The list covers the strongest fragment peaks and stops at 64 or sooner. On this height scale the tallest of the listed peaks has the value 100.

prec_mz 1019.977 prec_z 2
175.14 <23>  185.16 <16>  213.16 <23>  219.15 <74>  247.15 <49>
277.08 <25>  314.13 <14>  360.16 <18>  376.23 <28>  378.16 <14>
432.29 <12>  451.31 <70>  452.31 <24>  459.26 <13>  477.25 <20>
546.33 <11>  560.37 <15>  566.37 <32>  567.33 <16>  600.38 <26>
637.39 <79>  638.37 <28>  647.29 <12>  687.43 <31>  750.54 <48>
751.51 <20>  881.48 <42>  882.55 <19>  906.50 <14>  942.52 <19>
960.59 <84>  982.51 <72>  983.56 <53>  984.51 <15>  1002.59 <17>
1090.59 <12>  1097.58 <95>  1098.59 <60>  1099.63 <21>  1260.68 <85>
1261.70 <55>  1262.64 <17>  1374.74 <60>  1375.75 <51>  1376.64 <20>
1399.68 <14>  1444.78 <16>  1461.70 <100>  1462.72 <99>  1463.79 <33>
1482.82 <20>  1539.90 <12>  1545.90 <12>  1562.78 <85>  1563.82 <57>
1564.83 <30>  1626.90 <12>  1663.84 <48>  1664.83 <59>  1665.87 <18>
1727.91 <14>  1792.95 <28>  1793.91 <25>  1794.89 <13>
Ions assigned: 175.14 (y1) | 451.31 (y3) | 566.37 (y4) | 637.39 (y5) | 750.54 (y6) | 881.48 (y7) | 982.51 (y8) | 1097.58 (y9) | 1260.68 (y10) | 1374.74 (y11) | 1461.70 (y12) | 1562.78 (y13) | 1663.84 (y14) | 1792.95 (y15) | 247.15 (b2) | 376.23 (b3) | 477.25 (b4) | 942.52 (b8) | 1444.78 (y12-NH3) | 459.26 (b4-H2O) | 560.37 (b5-H2O) | 647.29 (b6-H2O) | 219.15 (a2) | 452.31 (y3 iso1) | 567.33 (y4 iso1) | 638.37 (y5 iso1) | 751.51 (y6 iso1) | 882.55 (y7 iso1) | 983.56 (y8 iso1) | 1098.59 (y9 iso1) | 1261.70 (y10 iso1) | 1375.75 (y11 iso1) | 1462.72 (y12 iso1) | 1563.82 (y13 iso1) | 1664.83 (y14 iso1) | 1793.91 (y15 iso1)
Shortlist:
* VFETTSNYDTMIADYLR [0.99]
Modifications: none
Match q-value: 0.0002
Precursor neutral mass: 2037.939 Da

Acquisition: Sample details: organism: enrichment culture (Acetobacterium wieringae and Comamonas sp.); material: cells; medium: H2/bicarbonate minimal medium; treatment: no isoprene; time: 10 days. The proteins underwent trypsin digestion. Spectra were acquired by HCD fragmentation; the instrument was Orbitrap Fusion Lumos. MS2 resolution: low (0.5 m/z tolerance).